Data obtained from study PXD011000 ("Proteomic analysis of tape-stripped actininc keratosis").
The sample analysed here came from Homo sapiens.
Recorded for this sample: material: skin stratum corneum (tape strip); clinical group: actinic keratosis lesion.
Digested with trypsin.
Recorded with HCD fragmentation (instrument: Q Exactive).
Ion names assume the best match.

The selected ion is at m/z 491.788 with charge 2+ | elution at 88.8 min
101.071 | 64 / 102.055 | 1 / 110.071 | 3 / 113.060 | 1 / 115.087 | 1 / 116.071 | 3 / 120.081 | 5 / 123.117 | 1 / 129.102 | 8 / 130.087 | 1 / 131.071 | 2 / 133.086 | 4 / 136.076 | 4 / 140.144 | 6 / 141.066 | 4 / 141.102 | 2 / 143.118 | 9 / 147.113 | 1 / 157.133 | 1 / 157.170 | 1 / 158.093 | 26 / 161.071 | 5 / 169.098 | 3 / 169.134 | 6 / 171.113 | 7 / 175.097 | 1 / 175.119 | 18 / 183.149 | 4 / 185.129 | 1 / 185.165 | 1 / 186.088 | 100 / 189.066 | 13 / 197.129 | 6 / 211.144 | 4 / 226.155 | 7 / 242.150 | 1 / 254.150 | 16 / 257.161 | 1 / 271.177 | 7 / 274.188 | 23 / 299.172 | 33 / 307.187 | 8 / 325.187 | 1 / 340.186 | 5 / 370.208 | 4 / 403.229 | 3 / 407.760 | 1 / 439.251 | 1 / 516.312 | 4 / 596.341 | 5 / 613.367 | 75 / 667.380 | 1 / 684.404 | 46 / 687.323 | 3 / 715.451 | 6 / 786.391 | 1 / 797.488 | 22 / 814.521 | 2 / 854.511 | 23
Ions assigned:
- b2, 186.09
- y5, 613.37
- a1, 101.07
- y6, 684.40
- b3, 299.17
- a2, 158.09
- y8, 854.51
- y2, 274.19
- y7, 797.49
- y1, 175.12
- int. GL-CO, 143.12
- y5^2, 307.19
- a3, 271.18
- int. GL, 171.11
- int. PLE, 340.19
- y5-NH3, 596.34
- int. PL, 211.14
- int. PL-CO, 183.15
- b4, 370.21
- y4, 516.31
- y3, 403.23
- int. AP, 169.10
- int. AP-CO, 141.10
- E immonium, 102.06
- y2-NH3, 257.16
- y6-NH3, 667.38
- int. LA, 185.13
- int. GLA, 242.15
- int. LA-CO, 157.13
Suggested sequence: [Carbamidomethyl]-AGLAPLEVR
Posterior probability: 0.85
Lower-ranked matches: none of these (0.15)
Modified residues: carbamidomethylation on the N-terminus; Theoretical neutral mass: 981.5607 Da; From protein: Filamin-B (FLNB, O75369); Position in protein: 1450-1458; Taxon: Homo sapiens; Neutral mass: 981.561 Da; Residues whose order the peaks leave open: none